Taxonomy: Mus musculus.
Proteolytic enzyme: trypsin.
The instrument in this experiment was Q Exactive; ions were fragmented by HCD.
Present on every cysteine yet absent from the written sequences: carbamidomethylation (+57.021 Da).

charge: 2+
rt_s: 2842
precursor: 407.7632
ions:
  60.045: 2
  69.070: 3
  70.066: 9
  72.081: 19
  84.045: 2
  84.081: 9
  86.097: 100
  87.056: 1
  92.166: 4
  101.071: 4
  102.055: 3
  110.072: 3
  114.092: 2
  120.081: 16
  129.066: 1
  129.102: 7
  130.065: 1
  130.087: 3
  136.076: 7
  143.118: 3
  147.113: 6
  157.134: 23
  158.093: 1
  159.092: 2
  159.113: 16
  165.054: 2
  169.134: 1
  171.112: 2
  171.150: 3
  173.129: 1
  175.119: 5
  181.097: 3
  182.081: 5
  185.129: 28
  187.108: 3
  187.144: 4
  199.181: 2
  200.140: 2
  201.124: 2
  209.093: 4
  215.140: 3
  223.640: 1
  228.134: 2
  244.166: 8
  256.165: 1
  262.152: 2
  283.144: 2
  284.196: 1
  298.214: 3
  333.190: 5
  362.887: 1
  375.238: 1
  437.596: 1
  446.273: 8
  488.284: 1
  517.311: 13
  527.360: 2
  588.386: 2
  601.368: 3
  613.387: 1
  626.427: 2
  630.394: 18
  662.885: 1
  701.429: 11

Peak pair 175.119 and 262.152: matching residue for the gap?
The gap amounts to 87.033; the matching residue is serine (S) at residue mass 87.032.

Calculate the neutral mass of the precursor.
Result 813.512 Da; calc: (m/z − 1.00728) × 2.

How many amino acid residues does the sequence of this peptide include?
Peptide length = 8 residues.

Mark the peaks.
* 175.119 = y1+
* 262.152 = y2+
* 333.190 = y3+
* 446.273 = y4+
* 223.640 = y4++
* 517.311 = y5+
* 630.394 = y6+
* 701.429 = y7+
* 185.129 = b2+
* 298.214 = b3+
* 158.093 = y1-NH3+
* 157.134 = a2+
* 256.165 = internal-ALA
* 60.045 = Imm-S
* 86.097 = Imm-L/I

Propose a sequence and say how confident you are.
IALALASR (99%)

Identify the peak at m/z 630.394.
At m/z 630.394 the ion is y6+, which denotes the last 6 residues (LALASR), charge 1+.

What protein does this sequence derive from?
Glutathione hydrolase 7 (Ggt7, Q99JP7), residues 414 to 421; it is shared, with other genes numbering 1.

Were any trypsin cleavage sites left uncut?
No missed sites.

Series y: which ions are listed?
y1, y2, y3, y4, y5, y6 and y7.